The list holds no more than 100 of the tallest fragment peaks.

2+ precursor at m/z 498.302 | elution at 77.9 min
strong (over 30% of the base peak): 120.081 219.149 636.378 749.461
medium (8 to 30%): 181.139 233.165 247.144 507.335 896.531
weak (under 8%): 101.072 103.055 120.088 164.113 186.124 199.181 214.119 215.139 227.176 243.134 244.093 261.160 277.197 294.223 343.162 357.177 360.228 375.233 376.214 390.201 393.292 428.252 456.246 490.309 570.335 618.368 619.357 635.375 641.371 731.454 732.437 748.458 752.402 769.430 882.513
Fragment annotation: y1 +R(+6) (181.139), y2 +I (294.223), y3 +V (393.292), y4 +N (507.335), y5 +E (636.378), y6 +L (749.461), y6++ (375.233), y7 +F (896.531), b2 +VF (247.144), b3 +L (360.228), y1-NH3 (164.113), y2-NH3 (277.197), y4-NH3 (490.309), y5-H2O (618.368), y5-NH3 (619.357), y6-H2O (731.454), y6-NH3 (732.437), a2 (219.149), NV-CO internal (186.124), NV internal (214.119), LE-CO internal (215.139), FL-CO internal (233.165), LE internal (243.134), EN internal (244.093), FL internal (261.160), ENV internal (343.162), LEN internal (357.177), FLE internal (390.201), LENV internal (456.246), immonium F (120.081)
Shortlist: {"VFLENVIR(+6)": "99%"}
Mods: a heavy SILAC label on R8
Monoisotopic mass: 994.5907 Da
Explained intensity: 93%
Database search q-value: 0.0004
Species: Homo sapiens
Neutral mass: 994.589 Da
Order not shown by the fragments: none

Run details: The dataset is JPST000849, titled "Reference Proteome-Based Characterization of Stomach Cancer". The specimen is from Homo sapiens. Gastric cancer cell lysates mixed with a heavy SILAC-labelled reference proteome, digested, peptides fractionated, and fractions analysed by LC-MS/MS on a Q Exactive. The digestion used trypsin. Mass spectrometer: Q Exactive. Fragmentation method: HCD.